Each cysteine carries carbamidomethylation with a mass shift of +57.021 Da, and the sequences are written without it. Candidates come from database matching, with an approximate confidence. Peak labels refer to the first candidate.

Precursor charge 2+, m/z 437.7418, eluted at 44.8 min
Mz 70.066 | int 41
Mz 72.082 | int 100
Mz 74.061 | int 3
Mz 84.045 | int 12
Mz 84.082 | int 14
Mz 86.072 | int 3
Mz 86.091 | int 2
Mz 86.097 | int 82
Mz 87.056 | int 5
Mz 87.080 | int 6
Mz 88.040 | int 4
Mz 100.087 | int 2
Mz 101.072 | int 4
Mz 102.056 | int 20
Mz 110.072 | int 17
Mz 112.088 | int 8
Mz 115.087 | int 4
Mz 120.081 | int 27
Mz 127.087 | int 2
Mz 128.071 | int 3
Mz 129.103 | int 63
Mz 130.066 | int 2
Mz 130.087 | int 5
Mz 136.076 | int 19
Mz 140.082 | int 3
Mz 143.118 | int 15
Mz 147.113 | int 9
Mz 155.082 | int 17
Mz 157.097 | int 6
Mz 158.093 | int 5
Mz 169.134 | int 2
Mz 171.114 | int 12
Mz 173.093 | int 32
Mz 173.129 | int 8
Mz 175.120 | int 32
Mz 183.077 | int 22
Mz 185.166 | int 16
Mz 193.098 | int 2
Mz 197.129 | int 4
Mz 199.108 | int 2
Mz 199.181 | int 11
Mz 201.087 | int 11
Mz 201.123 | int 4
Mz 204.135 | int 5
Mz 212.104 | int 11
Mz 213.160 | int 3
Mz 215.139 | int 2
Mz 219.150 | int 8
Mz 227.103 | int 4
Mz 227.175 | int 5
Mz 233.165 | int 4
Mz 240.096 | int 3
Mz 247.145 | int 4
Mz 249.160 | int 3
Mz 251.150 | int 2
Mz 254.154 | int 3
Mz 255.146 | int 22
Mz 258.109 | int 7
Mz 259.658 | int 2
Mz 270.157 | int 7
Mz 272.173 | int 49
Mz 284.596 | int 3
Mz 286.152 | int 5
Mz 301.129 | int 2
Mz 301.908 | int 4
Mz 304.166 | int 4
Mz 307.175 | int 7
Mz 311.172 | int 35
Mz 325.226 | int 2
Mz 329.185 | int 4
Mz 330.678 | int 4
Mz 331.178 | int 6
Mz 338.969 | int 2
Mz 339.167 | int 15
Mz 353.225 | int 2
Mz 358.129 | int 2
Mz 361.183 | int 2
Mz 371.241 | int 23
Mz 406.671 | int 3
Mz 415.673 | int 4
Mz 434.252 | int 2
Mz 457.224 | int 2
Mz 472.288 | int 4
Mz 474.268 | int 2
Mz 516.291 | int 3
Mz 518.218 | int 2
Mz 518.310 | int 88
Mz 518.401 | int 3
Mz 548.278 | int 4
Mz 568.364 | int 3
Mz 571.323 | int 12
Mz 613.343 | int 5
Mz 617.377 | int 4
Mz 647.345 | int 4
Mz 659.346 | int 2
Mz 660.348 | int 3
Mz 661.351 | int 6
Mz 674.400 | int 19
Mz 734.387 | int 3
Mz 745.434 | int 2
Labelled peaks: 72.082 immonium V; 518.310 y4; 129.103 int. GV-CO; 272.173 y2; 70.066 immonium P; 175.120 y1; 173.093 a2; 120.081 immonium F; 371.241 y3; 255.146 y2-NH3; 183.077 b2-H2O; 102.056 a1; 674.400 y6; 339.167 b4-H2O; 84.045 immonium E-H2O; 201.087 b2; 219.150 int. VF-CO; 112.088 immonium R-NH3; 258.109 b3; 157.097 int. GV; 158.093 y1-NH3; 304.166 int. GVF; 617.377 y5; 197.129 int. VP; 247.145 int. VF; 240.096 b3-H2O; 745.434 y7; 259.658 y4++; 169.134 int. VP-CO
Rank 1: EAGVFVPR (confidence 0.99)
Mods: none
Calculated monoisotopic mass: 873.4709 Da
Mass error: -2.1 ppm
Bond coverage: 7 of 7
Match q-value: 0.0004
Taxon: Homo sapiens
Order not shown by the fragments: none
Likely co-fragmented peptide: AEELHYPLGER (3+, m/z 438.55): 361.183 y3; 474.268 y4; 571.323 y5; 734.387 y6

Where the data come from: Sample species: Homo sapiens. Sample details: time: 3 h; method: label-free. The proteins underwent trypsin digestion. Acquired with HCD fragmentation.